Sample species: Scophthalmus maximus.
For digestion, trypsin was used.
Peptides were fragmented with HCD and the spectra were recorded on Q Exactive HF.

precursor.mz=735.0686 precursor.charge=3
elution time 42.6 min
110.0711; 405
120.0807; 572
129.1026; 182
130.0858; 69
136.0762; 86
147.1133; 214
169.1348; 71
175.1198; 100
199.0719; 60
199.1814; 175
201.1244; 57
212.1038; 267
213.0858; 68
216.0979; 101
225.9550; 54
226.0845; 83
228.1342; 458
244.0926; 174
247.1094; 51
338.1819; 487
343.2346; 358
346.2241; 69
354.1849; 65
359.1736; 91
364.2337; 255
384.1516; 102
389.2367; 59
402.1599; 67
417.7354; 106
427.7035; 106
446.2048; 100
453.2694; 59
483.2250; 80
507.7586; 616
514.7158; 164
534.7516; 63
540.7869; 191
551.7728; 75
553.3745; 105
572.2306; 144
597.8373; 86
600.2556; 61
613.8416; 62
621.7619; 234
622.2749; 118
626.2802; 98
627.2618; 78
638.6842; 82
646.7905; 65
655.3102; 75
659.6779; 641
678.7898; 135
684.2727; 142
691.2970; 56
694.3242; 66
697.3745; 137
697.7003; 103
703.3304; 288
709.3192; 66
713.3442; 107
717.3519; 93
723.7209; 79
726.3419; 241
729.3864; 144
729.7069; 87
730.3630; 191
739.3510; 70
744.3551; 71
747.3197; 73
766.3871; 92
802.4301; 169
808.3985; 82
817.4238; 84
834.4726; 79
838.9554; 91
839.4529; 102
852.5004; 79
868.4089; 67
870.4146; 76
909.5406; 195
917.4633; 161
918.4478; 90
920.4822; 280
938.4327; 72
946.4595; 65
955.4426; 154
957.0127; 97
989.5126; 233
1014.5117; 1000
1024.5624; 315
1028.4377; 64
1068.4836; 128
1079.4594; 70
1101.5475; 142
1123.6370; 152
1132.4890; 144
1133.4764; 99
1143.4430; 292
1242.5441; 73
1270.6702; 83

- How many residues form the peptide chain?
  It has 20 residues.

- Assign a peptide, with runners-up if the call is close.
    LLHYLGHVM(+15.99)VN(+0.98)GPTTPLPVK (almost certain, 99%)

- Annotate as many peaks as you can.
  147.1133: y_1, 343.2346: y_3, 553.3745: y_5, 909.5406: y_9, 1024.5624: y_10, 1123.6370: y_11, 1270.6702: y_12, 838.9554: y_16(2+), 920.4822: y_17(2+), 659.6779: y_18(3+), 697.3745: y_19(3+), 364.2337: b_3, 417.7354: b_7(2+), 540.7869: b_9(2+), 129.1026: y_1-18, 130.0858: y_1-17, 346.2241: b_3-18, 766.3871: b_14-18(2+), 199.1814: a_2, 110.0711: imm H, 136.0762: imm Y, 839.4529: y_16(2+) M+1